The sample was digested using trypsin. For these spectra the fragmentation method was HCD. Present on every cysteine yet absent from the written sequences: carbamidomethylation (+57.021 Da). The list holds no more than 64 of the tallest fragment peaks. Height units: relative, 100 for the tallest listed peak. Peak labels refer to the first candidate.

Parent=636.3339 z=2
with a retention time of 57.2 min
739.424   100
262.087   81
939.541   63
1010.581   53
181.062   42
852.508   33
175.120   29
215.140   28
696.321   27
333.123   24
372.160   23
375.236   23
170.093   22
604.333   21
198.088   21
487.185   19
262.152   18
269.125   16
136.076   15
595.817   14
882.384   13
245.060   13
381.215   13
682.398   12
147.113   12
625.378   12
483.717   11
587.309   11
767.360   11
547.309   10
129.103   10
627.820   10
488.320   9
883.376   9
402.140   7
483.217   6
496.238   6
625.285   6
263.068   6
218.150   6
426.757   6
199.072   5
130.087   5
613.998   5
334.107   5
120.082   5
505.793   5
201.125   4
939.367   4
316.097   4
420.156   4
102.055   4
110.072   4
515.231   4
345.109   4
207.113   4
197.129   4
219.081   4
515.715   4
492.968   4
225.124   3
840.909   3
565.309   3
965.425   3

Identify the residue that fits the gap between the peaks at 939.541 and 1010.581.
Delta = 71.040; match: alanine (A) (residue mass 71.037).

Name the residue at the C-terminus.
It is arginine (R).

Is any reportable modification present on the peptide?
Yes, the following: oxidation on M2.

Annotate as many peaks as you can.
175.120: y1, 262.152: y2, 375.236: y3, 488.320: y4, 625.378: y5, 682.398: y6, 739.424: y7, 852.508: y8, 426.757: y8++, 939.541: y9, 1010.581: y10, 505.793: y10++, 262.087: b2, 333.123: b3, 420.156: b4, 198.088: b2-CH4SO, 245.060: b2-NH3, 269.125: b3-CH4SO, 316.097: b3-NH3, 515.231: b5-H2O, 604.333: p-CH4SO++, 627.820: p-NH3++, 201.125: internal SL, 219.081: internal M[Oxidation]A, 110.072: imm. H

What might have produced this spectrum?
NM[Oxidation]ASLGGHIISR, 0.99

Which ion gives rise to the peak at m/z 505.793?
m/z 505.793: y10++, the last 10 residues (ASLGGHIISR), charge 2+.

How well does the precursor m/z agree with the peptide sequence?
The error is +6.3 ppm relative to the theoretical m/z of 636.3299.